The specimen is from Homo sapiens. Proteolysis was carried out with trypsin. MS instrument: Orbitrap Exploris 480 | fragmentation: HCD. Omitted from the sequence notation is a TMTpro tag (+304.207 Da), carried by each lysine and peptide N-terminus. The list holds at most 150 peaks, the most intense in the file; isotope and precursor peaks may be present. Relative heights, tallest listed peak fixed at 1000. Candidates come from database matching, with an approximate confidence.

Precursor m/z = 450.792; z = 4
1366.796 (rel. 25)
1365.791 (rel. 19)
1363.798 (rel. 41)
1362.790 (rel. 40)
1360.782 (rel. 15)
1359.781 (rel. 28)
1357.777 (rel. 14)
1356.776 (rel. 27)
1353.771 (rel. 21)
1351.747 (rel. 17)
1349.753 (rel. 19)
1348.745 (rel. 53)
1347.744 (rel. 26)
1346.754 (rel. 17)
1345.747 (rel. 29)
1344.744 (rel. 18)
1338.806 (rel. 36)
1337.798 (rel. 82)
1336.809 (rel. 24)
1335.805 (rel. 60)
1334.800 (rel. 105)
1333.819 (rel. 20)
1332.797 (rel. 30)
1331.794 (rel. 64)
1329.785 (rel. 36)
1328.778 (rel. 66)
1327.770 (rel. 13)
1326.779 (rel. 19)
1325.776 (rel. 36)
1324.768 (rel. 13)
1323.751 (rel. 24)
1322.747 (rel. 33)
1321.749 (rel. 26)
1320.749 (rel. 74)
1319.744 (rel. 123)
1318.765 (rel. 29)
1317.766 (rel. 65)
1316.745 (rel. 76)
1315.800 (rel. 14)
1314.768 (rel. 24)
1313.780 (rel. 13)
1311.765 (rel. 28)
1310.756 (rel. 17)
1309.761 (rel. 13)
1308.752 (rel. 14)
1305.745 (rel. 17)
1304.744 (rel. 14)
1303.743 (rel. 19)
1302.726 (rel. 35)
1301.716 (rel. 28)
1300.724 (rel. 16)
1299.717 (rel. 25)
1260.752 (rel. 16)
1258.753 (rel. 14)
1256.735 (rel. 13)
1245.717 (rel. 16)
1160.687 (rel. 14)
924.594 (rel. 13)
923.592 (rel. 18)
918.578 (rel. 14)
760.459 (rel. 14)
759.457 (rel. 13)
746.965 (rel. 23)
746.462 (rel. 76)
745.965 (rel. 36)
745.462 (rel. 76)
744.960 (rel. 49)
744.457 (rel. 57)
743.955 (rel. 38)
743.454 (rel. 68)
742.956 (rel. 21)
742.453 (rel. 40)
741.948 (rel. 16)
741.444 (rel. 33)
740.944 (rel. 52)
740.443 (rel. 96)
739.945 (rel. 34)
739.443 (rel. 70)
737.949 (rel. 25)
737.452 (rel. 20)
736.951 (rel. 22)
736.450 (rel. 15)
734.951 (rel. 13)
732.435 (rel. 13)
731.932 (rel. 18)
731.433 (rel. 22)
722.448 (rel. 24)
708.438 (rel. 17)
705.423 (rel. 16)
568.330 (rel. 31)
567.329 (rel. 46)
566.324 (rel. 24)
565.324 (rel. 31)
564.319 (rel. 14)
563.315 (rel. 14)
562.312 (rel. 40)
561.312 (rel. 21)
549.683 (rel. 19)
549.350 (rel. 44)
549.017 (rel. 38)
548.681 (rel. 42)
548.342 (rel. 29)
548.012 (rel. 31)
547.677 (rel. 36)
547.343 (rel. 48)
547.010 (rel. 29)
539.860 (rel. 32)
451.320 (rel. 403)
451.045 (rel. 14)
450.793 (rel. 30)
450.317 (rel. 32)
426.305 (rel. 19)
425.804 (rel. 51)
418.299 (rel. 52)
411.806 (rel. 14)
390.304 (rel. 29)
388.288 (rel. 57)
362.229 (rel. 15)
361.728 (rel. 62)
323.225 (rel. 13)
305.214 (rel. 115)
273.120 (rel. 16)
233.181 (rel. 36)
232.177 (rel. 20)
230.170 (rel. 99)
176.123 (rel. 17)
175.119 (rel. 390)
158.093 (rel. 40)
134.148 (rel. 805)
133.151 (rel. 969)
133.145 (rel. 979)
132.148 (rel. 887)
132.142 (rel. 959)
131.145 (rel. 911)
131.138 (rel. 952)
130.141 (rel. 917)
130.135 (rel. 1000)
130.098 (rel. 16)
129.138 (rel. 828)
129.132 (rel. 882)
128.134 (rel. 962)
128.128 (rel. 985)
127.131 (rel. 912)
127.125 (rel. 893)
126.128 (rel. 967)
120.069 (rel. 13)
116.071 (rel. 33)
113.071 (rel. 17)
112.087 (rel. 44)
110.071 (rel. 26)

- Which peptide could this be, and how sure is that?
  LKLDKDR
Confidence in the match: 99%

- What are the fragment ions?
  reporter: 130.135
reporter: 128.128
reporter: 133.145
reporter: 133.151
reporter: 126.128
reporter: 128.134
reporter: 132.142
reporter: 131.138
reporter: 130.141
reporter: 127.131
reporter: 131.145
reporter: 127.125
reporter: 132.148
reporter: 129.132
reporter: 129.138
reporter: 134.148
y1: 175.119
tag ion: 305.214
y3++: 361.728
b1: 418.299
b2++: 425.804
immonium R-NH3: 112.087
y1-NH3: 158.093
b4++: 539.860
prec++++: 450.793
a1: 390.304
y3: 722.448
b2++ isotope: 426.305
y1 isotope: 176.123
y2-NH3: 273.120
y3-NH3: 705.423
y3++ isotope: 362.229
prec++++ isotope: 451.045

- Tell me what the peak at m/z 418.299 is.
  The peak at m/z 418.299 belongs to b1, i.e. the first residue (L), charge 1+.

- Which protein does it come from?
  Ribosomal protein uL24-like (RPL26L1, Q9UNX3), residues 109 to 115; number of other genes with the same peptide: 1.

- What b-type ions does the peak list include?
  b1, b2 and b4.